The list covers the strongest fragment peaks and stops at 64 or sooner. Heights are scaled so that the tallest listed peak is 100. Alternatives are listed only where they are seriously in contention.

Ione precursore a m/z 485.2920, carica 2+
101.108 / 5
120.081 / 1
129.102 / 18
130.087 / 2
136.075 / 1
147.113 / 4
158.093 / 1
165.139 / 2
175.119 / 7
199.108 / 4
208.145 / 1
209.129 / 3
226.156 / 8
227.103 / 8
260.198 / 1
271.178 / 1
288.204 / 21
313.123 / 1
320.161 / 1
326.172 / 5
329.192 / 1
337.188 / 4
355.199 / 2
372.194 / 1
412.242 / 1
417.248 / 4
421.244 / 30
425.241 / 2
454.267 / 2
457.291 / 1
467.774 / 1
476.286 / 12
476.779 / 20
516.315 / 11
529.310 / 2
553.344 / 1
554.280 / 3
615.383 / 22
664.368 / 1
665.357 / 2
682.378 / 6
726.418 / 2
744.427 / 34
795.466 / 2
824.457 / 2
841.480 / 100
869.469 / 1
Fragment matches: 175.12 y1; 288.20 y2; 417.25 y3; 516.32 y4; 615.38 y5; 744.43 y6; 841.48 y7; 421.24 y7(2+); 226.16 b2; 355.20 b3; 454.27 b4; 682.38 b6; 795.47 b7; 158.09 y1-NH3; 271.18 y2-NH3; 726.42 y6-H2O; 824.46 y7-NH3; 412.24 y7-H2O(2+); 208.15 b2-H2O; 209.13 b2-NH3; 337.19 b3-H2O; 664.37 b6-H2O; 665.36 b6-NH3; 101.11 a1; 476.29 precursor-H2O(2+); 476.78 precursor-NH3(2+); 199.11 internal-PE-CO; 227.10 internal-PE; 326.17 internal-PEV; 425.24 internal-PEVV; 554.28 internal-PEVVE
Rank 1: KPEVVEIR - confident, 99%
Modifications: none
Formula: C43H76N12O13
Calculated mass: 968.5655 Da
Intensity explained: 89%
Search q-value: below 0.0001
Measured neutral mass: 968.569 Da
Order not shown by the fragments: none

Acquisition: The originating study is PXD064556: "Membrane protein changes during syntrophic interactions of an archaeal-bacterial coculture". The study covers Nitratidesulfovibrio vulgaris str. Hildenborough and Methanococcus maripaludis S2. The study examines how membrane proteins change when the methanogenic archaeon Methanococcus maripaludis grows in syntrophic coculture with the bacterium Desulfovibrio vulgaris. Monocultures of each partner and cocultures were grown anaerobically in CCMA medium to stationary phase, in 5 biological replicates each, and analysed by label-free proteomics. Conditions of this sample: treatment: monoculture; material: whole cells; medium: CCMA medium, anaerobic, 37 °C; time: stationary phase. Enzyme used for proteolysis: trypsin. Fragmentation: HCD; instrument: Orbitrap Exploris 480.